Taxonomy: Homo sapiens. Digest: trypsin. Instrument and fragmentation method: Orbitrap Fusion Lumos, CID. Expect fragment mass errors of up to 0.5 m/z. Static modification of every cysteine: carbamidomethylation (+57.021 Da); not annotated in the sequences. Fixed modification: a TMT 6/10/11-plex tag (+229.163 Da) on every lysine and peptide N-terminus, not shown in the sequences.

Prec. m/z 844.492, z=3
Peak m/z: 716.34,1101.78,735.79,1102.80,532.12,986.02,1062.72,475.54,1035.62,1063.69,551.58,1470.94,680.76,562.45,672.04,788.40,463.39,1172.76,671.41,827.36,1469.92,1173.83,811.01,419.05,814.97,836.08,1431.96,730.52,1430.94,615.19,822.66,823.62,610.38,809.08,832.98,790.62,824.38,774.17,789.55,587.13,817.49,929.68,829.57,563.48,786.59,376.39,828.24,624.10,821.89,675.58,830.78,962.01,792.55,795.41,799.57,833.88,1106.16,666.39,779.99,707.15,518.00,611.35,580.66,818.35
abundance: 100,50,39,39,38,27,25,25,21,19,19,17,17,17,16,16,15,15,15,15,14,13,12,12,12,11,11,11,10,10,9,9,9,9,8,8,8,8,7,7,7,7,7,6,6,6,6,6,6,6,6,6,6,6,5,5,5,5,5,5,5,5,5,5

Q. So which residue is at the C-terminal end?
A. The residue is lysine (K).

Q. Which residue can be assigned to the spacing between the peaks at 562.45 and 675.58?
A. Difference 113.13, in line with leucine or isoleucine (L/I) (residue mass 113.08).

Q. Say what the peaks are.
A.
376.39  y1
419.05  b6++
463.39  y2
475.54  b7++
532.12  b8++
551.58  y8++
562.45  y3
563.48  y3 isotope
587.13  y9++
610.38  b4
611.35  b4 isotope
615.19  b10-H2O++
624.10  b10++
671.41  b11-H2O++
675.58  y4
680.76  b11++
707.15  b12-H2O++
716.34  y18+++ or b12++
735.79  y12++
986.02  b17++
1062.72  b8
1063.69  b8 isotope
1101.78  y8
1102.80  y8 isotope
1172.76  y9
1173.83  y9 isotope
1430.94  b12
1431.96  b12 isotope
1469.92  y12

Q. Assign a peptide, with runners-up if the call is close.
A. {"VGSHPELLPSIAPSQNLVSK": 0.99}

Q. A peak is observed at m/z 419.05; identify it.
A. That peak, m/z 419.05, is b6++: the first 6 residues (VGSHPE), charge 2+.

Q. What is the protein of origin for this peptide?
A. Nuclear receptor coactivator 6 (NCOA6, Q14686), residues 1954 to 1973.